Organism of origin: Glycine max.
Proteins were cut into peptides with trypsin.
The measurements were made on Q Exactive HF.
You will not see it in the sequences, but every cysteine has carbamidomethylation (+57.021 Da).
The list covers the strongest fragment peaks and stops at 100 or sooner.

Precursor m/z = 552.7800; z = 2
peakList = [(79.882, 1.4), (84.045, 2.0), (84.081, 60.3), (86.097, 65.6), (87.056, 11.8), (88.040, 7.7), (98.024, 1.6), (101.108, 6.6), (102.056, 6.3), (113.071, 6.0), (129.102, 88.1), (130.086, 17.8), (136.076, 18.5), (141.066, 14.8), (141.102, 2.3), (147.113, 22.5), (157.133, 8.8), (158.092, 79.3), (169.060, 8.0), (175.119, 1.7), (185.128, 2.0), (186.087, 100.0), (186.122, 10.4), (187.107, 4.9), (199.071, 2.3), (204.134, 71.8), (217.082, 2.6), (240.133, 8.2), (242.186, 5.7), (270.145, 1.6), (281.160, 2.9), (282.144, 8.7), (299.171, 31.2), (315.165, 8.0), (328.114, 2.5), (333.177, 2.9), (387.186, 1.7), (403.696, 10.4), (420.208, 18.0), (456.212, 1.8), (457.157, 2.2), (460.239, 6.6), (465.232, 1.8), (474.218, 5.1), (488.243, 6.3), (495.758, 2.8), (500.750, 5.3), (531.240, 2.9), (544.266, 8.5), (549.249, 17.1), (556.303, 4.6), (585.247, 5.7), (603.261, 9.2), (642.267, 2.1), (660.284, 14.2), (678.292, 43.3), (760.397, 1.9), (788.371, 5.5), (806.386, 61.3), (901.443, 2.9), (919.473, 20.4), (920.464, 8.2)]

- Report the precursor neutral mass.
  The calculation (m/z − 1.00728) × 2 returns 1103.545 Da.

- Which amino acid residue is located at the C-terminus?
  K, that is, lysine.

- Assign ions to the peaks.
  {"y1 +K": 147.11, "y2 +G": 204.13, "y3 +E": 333.18, "y4 +S": 420.21, "y5 +E": 549.25, "y6 +E": 678.29, "y7 +K": 806.39, "y7 2+": 403.70, "y8 +I": 919.47, "y8 2+": 460.24, "y9 2+ +A": 495.76, "b2 +NA": 186.09, "b3 +I": 299.17, "b5 +KE": 556.30, "y1-H2O": 129.10, "y1-NH3": 130.09, "y2-H2O": 186.12, "y2-NH3": 187.11, "y3-H2O": 315.17, "y5-H2O": 531.24, "y6-H2O": 660.28, "y7-H2O": 788.37, "b2-NH3": 169.06, "b3-H2O": 281.16, "b3-NH3": 282.14, "b5-NH3 2+": 270.15, "a1": 87.06, "a2": 158.09, "precursor-NH3 2+": 544.27, "AI-CO internal": 157.13, "AI internal": 185.13, "ES-H2O internal": 199.07, "ES internal": 217.08, "IK internal": 242.19, "KEE internal": 387.19, "KEES internal": 474.22, "E-H2O immonium": 84.05, "K-NH3 immonium": 84.08, "L/I immonium": 86.10, "K immonium": 101.11, "E immonium": 102.06}

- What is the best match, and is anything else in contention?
  NAIKEESEGK
ID confidence: confident, 99%
Lower-ranked matches: nothing close

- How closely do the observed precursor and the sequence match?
  Taking 552.7802 as the calculated m/z, the error equals -0.4 ppm.

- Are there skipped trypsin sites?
  Yes, 1; the enzyme did not cut after K4.